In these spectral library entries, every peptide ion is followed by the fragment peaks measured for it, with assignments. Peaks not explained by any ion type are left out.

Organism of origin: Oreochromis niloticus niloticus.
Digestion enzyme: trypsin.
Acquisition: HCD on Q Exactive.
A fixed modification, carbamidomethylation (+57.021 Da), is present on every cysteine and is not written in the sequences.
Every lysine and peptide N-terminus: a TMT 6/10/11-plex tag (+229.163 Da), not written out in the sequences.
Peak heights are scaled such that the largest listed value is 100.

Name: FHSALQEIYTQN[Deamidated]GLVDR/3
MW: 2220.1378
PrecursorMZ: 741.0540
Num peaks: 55
101.071 40 imm Q
102.055 11 imm E
110.071 24 imm H
112.087 6 imm R-NH3
120.081 9 imm F
136.076 45 imm Y
158.092 13 y1-NH3
171.113 6 int(GL)
175.119 96 y1
212.103 5 int(TQ-H2O)
230.113 13 int(TQ)
230.170 51 tag ion
240.097 5 int(QE-H2O)
242.150 13 int(LQ)
244.092 5 int(QN[Deamidated])
257.652 21 b2^2+
258.108 26 int(QE)
273.119 10 y2-NH3
286.139 5 int(N[Deamidated]GL)
290.145 11 y2
292.163 35 b3-H2O^2+
301.168 52 b3^2+
327.681 39 b4-H2O^2+
336.686 71 b4^2+
349.243 5 a1
353.181 5 int(LQE-H2O)
371.191 9 int(LQE)
377.238 23 b1
389.213 6 y3
393.228 36 b5^2+
457.258 70 b6^2+
486.302 6 a2
502.297 6 y4
513.266 14 b7-NH3^2+
514.298 24 b2
521.779 94 b7^2+
559.320 100 y5
578.322 8 b8^2+
601.330 20 b3
644.373 7 a4
654.353 7 b4-H2O
656.333 8 y6-H2O
672.366 55 b4
674.345 46 y6
757.455 10 a5
785.379 8 y7-NH3
785.450 51 b5
802.404 19 y7
903.452 33 y8
913.507 14 b6
1042.551 20 b7
1048.497 4 y9-H2O
1066.515 44 y9
1179.598 13 y10
1308.646 7 y11
Match confidence: firm

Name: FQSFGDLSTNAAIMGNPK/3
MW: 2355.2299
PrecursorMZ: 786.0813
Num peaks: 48
101.071 3 imm Q
104.053 6 imm M
120.081 24 imm F
157.133 5 int(AI-CO)
158.092 3 int(NA-CO)
171.076 7 int(ST-H2O)
183.113 3 int(LS-H2O)
185.128 3 int(AI)
186.087 8 int(NA)
189.087 3 int(ST)
201.123 4 int(LS)
216.098 10 int(QS)
217.136 5 int(IM-CO)
230.170 47 tag ion
237.167 3 y2^2+
245.132 3 int(IM)
257.124 6 int(NAA)
285.119 4 int(STN-H2O)
287.134 9 int(TNA)
303.112 3 int(MGN)
303.130 5 int(STN)
320.124 3 int(FGD)
374.167 4 int(STNA)
376.275 24 y1
377.239 5 b1
407.155 3 int(SFGD)
455.318 2 y2-H2O
473.328 100 y2
505.300 10 b2
574.321 3 b3-H2O
587.371 11 y3
592.329 15 b3
627.366 3 y4-NH3
644.392 47 y4
739.396 10 b4
775.433 33 y5
796.418 6 b5
888.516 12 y6
911.445 59 b6
959.554 7 y7
1024.528 26 b7
1093.550 7 b8-H2O
1111.562 12 b8
1194.600 4 b9-H2O
1212.608 3 b9
1326.648 3 b10
1397.687 3 b11
1468.727 4 b12
Match confidence: firm

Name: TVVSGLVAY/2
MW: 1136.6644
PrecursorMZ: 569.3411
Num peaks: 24
136.076 32 imm Y
143.118 10 int(GL-CO)
171.113 6 int(GL)
182.082 70 y1
230.171 11 tag ion
253.119 25 y2
303.223 2 a1
331.219 11 b1
402.291 3 a2
412.277 2 b2-H2O
430.287 24 b2
501.361 3 a3
529.356 16 b3
598.376 3 b4-H2O
616.389 13 b4
645.413 3 a5
655.400 10 b5-H2O
673.410 100 b5
758.499 27 a6
768.482 2 b6-H2O
786.494 84 b6
857.563 2 a7
885.562 10 b7
956.598 2 b8
Match confidence: firm